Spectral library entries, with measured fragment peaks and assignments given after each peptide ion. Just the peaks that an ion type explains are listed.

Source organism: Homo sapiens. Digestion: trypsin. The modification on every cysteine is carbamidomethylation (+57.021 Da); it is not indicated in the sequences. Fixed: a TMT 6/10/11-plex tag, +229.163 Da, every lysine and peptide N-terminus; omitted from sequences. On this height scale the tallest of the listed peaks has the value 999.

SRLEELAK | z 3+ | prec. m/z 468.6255
102.055 408 [E immonium];
230.170 729 [cleaved tag];
237.156 105 [b2²⁺];
358.218 116 [b4²⁺];
376.276 636 [y1];
422.740 176 [b5²⁺];
447.313 999 [y2];
456.278 324 [b2-NH3];
479.282 73 [b6²⁺];
514.798 60 [b7²⁺];
560.397 390 [y3];
569.360 358 [b3-NH3];
689.442 246 [y4];
698.402 441 [b4-NH3];
818.479 92 [y5];
827.447 440 [b5-NH3];
844.470 148 [b5];
931.566 67 [y6];
957.557 81 [b6];
1028.594 108 [b7]
Probability correct: 0.99

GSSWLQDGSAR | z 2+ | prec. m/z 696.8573
101.071 28 [Q immonium];
112.087 58 [R-NH3 immonium];
158.092 109 [y1-NH3];
175.119 316 [y1];
229.130 80 [y2-NH3];
230.170 315 [cleaved tag];
246.156 30 [y2];
287.192 70 [b1];
346.227 24 [a2];
372.198 30 [y4-H2O];
373.182 73 [y4-NH3];
374.226 93 [b2];
390.210 999 [y4];
433.259 65 [a3];
461.254 178 [b3];
505.236 29 [y5];
619.341 127 [a4];
647.336 310 [b4];
732.424 61 [a5];
746.379 48 [y7];
760.417 233 [b5];
860.478 26 [a6];
888.481 61 [b6];
932.459 22 [y8];
1003.507 174 [b7];
1106.517 52 [y10];
1147.560 29 [b9]
Probability correct: 0.99

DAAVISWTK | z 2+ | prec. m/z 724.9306
230.170 999 [cleaved tag];
345.198 159 [b1];
376.272 288 [y1];
388.241 126 [a2];
416.234 111 [b2];
477.322 202 [y2];
487.271 393 [b3];
586.340 472 [b4];
663.400 94 [y3];
699.423 180 [b5];
750.438 370 [y4]
Probability correct: 0.99

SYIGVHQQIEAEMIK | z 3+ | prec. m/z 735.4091
101.071 85 [Q immonium];
110.072 999 [H immonium];
230.168 332 [cleaved tag];
257.124 80 [int QQ];
376.276 327 [y1];
452.268 54 [a2];
480.266 74 [b2];
489.359 109 [y2];
507.789 54 [b7²⁺];
620.403 237 [y3];
650.367 477 [b4];
721.443 86 [a5];
749.439 617 [b5];
886.495 106 [b6];
949.530 172 [y6];
1190.647 61 [y8]
Probability correct: 0.98